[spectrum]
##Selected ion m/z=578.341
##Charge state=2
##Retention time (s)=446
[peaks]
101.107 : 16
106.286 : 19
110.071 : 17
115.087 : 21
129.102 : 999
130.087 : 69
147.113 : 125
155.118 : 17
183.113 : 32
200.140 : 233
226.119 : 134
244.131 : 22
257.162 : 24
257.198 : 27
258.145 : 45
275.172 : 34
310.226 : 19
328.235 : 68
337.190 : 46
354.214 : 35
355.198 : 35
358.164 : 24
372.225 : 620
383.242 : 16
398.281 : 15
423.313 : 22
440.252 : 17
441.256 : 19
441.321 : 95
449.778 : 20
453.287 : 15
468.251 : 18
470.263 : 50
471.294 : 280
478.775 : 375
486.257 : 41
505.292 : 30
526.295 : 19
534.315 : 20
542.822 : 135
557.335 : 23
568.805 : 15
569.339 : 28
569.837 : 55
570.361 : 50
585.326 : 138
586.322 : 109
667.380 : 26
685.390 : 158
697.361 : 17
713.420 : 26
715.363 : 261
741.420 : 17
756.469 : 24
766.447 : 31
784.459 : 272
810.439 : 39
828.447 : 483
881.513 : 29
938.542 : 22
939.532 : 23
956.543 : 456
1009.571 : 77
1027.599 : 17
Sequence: AKKLEDVPQK (0.99)
Modifications: none
Chemical formula: C51H90N14O16
Calculated monoisotopic mass: 1154.6659 Da
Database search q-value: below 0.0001
Source protein: H(2)/formate:CoB-CoM heterodisulfide,ferredoxin reductase subunit A (hdrA, Q6LWL2)
Organism: Methanococcus maripaludis
Precursor neutral mass: 1154.667 Da
Order not fixed by the main ion series: none
Marked peaks: 101.107 (Imm-K); 129.102 (y1-H2O+); 130.087 (y1-NH3+); 147.113 (y1+); 183.113 (b2-NH3+); 200.140 (b2+); 226.119 (PQ internal); 257.162 (y2-H2O+); 257.198 (KK internal); 258.145 (y2-NH3+); 275.172 (y2+); 310.226 (b3-H2O+); 328.235 (b3+); 354.214 (y3-H2O+); 355.198 (y3-NH3+); 358.164 (LED internal); 372.225 (y3+); 423.313 (b4-H2O+); 441.256 (b8++); 441.321 (b4+); 470.263 (y8-NH3++); 471.294 (y4+); 478.775 (y8++); 486.257 (KLED internal); 505.292 (b9++); 534.315 (y9-NH3++); 542.822 (y9++); 569.339 (prec-H2O++); 570.361 (b5+); 586.322 (y5+); 667.380 (b6-H2O+); 685.390 (b6+); 715.363 (y6+); 766.447 (b7-H2O+); 784.459 (b7+); 810.439 (y7-H2O+); 828.447 (y7+); 881.513 (b8+); 956.543 (y8+); 1009.571 (b9+)

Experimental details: Species in the dataset: Nitratidesulfovibrio vulgaris str. Hildenborough and Methanococcus maripaludis S2. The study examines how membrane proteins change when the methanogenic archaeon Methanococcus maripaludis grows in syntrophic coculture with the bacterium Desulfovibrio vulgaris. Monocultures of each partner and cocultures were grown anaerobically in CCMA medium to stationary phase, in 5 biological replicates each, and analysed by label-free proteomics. The sample: treatment: monoculture; material: whole cells; medium: CCMA medium, anaerobic, 37 °C; time: stationary phase. Digestion of the proteins employed trypsin. MS instrument: Orbitrap Exploris 480 | fragmentation: HCD.